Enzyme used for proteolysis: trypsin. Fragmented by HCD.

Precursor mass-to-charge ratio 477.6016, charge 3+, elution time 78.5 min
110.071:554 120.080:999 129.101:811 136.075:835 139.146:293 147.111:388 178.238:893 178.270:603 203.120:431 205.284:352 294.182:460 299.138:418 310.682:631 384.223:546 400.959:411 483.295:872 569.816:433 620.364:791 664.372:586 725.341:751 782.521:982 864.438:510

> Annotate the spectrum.
y1 (147.111), y2 (294.182), y5 (664.372), b4 (483.295), b5 (620.364), b5++ (310.682), b6++ (384.223), y1-H2O (129.101), imm H (110.071), imm F (120.080)

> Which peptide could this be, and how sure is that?
RLVNHFIQEFK (99%)

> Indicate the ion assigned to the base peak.
The identity of the m/z 120.080 peak is imm F: the immonium ion of phenylalanine.

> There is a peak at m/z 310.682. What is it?
That peak, m/z 310.682, is b5++: the first 5 residues (RLVNH), charge 2+.

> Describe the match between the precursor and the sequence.
With a calculated m/z of 477.6016, the error comes to 0.0 ppm.

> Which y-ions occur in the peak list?
y1, y2 and y5.